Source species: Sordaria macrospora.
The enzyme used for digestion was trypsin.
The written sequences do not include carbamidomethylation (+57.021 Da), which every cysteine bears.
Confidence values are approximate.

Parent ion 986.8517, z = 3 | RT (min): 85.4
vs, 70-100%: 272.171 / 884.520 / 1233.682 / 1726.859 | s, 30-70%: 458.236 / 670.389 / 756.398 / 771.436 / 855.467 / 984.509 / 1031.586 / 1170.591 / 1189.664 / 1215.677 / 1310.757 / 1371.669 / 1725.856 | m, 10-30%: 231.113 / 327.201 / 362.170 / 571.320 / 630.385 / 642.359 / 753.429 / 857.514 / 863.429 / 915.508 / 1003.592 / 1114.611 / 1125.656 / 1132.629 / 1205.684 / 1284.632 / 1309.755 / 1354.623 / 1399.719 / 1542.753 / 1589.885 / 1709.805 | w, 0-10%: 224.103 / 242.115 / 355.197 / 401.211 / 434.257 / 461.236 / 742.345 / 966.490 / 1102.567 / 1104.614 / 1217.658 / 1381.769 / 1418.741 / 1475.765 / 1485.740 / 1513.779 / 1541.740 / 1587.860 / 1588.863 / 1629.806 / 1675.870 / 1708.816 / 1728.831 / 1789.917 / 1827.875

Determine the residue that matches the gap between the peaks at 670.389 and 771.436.
Gap 101.047: threonine (T), residue mass 101.048.

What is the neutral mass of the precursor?
Multiplying (m/z − 1.00728) by 3 gives a neutral mass of 2957.533 Da.

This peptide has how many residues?
The peptide is 27 residues long.

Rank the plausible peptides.
RLLTADTIFTTPSGLSNWEVNALGEPR (confident, 99%)

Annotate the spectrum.
int. PSG-H2O = 224.103, int. PSG = 242.115, y2 = 272.171, int. PSGL = 355.197, y3 = 401.211, y4 = 458.236, y5 = 571.320, y6 = 642.359, b6 = 670.389, b7-H2O = 753.429, y7 = 756.398, b7 = 771.436, y8 = 855.467, y16++ = 863.429, b8 = 884.520, y9-H2O = 966.490, y9 = 984.509, a9 = 1003.592, b9 = 1031.586, b10 = 1132.629, y10 = 1170.591, a11 = 1205.684, b11-H2O = 1215.677, b11 = 1233.682, y11 = 1284.632, y12 = 1371.669, b15 = 1587.860, b15 isotope = 1588.863, y16-NH3 = 1708.816, y16 = 1725.856, y16 isotope = 1726.859
Likely interfering peptide: FVDVINCPIGIDPVSLSK [z=2] - b3 = 362.170, y4 = 434.257, b4 = 461.236, y6 = 630.385, y9 = 915.508, y11 = 1125.656, y13 = 1399.719